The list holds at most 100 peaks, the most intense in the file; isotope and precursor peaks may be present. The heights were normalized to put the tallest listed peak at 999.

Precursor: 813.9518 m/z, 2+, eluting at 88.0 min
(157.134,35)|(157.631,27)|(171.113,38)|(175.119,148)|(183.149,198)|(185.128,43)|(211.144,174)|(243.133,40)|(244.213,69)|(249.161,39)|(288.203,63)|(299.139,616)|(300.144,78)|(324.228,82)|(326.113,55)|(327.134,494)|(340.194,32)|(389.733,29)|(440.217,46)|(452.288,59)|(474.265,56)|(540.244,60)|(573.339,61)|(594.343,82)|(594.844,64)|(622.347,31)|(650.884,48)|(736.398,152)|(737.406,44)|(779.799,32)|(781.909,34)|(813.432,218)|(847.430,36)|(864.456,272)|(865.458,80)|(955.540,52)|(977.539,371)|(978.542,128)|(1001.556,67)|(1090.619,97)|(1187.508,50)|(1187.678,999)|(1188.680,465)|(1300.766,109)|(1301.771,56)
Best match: YYLPIIQYVGELR
Posterior probability: 99%
Not ruled out: none
Modifications: none
Molecular formula: C79H119N17O20
Mass error: +4.5 ppm
Share of listed intensity explained: 85%
Bonds covered: 10 of 12
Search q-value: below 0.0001
Protein match: Uncharacterized protein (EHI_035980, C4M7F7)
Species: Entamoeba histolytica
Residues the ladder does not order: G10-E11
Fragment annotation: 175.12 y1 | 183.15 int LP-CO | 211.14 int LP | 243.13 int EL | 288.20 y2 | 299.14 a2 | 300.14 a2 13C | 324.23 int LPI | 327.13 b2 | 440.22 b3 | 452.29 int PIIQ | 474.27 y4 | 573.34 y5 | 594.34 y10²⁺ | 594.84 y10²⁺ 13C | 650.88 y11²⁺ | 736.40 y6 | 737.41 y6 13C | 847.43 y7-NH3 | 864.46 y7 | 865.46 y7 13C | 977.54 y8 | 978.54 y8 13C | 1090.62 y9 | 1187.68 y10 | 1188.68 y10 13C | 1300.77 y11 | 1301.77 y11 13C

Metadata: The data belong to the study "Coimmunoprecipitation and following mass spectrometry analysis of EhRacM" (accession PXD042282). Taxonomy: Entamoeba histolytica HM-1:IMSS. The protease used was trypsin. Which instrument? Orbitrap Fusion Lumos.